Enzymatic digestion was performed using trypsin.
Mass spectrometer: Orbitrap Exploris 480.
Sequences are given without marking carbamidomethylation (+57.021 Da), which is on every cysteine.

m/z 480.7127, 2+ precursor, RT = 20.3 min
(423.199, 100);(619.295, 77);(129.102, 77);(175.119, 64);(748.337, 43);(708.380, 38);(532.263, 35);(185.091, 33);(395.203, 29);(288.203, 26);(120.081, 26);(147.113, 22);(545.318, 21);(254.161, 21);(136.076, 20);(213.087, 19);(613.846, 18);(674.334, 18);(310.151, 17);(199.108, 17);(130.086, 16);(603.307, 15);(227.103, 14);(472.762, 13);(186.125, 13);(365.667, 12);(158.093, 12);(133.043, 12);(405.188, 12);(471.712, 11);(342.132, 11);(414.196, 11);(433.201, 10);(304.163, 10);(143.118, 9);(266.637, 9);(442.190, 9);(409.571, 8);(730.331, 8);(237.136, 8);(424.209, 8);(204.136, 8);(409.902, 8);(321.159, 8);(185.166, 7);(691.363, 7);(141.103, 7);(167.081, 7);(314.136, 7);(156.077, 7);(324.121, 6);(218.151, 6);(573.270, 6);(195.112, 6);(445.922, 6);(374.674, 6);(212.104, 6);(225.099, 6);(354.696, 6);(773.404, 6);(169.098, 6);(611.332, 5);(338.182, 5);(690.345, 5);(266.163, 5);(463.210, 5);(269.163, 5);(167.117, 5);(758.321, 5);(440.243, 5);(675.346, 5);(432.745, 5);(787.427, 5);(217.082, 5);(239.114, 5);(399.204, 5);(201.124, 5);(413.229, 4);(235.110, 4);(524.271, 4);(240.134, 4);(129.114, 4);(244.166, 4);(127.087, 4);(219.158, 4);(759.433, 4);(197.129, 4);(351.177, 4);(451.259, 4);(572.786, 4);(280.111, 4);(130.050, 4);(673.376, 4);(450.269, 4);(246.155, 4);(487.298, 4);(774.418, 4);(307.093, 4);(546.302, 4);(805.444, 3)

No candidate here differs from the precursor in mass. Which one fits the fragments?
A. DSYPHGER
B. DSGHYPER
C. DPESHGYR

C, namely DPESHGYR.

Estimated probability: 0.99
Fragment ions: 129.114 [imm. R], 136.076 [imm. Y], 158.093 [y1-NH3], 175.119 [y1], 185.091 [a2], 199.108 [internal-PE-CO], 213.087 [b2], 217.082 [internal-ES], 225.099 [internal-SH], 227.103 [internal-PE], 266.637 [y4^2], 310.151 [y5^2], 314.136 [a3], 321.159 [y2-NH3], 324.121 [b3-H2O], 338.182 [y2], 342.132 [b3], 365.667 [y6-H2O^2], 374.674 [y6^2], 395.203 [y3], 414.196 [y7-H2O^2], 423.199 [y7^2], 532.263 [y4], 619.295 [y5], 730.331 [y6-H2O], 748.337 [y6]